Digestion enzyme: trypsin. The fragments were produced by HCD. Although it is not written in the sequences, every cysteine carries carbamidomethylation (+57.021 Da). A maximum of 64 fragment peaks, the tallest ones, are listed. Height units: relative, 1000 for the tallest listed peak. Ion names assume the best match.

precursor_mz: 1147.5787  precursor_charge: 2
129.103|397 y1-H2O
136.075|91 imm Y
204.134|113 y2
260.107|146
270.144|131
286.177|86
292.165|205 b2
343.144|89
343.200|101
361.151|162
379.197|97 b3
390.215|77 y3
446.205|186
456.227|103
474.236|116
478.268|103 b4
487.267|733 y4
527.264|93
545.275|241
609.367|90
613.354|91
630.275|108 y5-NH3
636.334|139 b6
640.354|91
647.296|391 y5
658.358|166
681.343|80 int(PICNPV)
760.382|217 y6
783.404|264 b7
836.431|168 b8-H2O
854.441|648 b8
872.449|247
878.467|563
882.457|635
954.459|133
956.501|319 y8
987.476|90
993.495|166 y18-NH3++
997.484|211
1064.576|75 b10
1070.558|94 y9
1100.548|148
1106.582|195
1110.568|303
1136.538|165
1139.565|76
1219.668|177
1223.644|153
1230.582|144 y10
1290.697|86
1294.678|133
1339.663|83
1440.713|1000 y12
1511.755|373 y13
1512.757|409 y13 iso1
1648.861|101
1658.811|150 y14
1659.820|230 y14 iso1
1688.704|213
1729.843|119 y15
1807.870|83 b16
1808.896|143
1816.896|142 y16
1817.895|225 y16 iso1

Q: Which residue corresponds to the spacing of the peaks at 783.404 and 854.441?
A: Gap: 71.037 | Match: alanine (A) | Residue mass: 71.037

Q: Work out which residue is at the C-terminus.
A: K, lysine.

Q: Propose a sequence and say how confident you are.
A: YKSVSAFAPICNPVLCPWGK - 0.99

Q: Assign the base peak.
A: m/z 1440.713 is labelled y12, which refers to the last 12 residues (PICNPVLCPWGK), charge 1+.

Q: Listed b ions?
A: b2, b3, b4, b6, b7, b8, b10 and b16.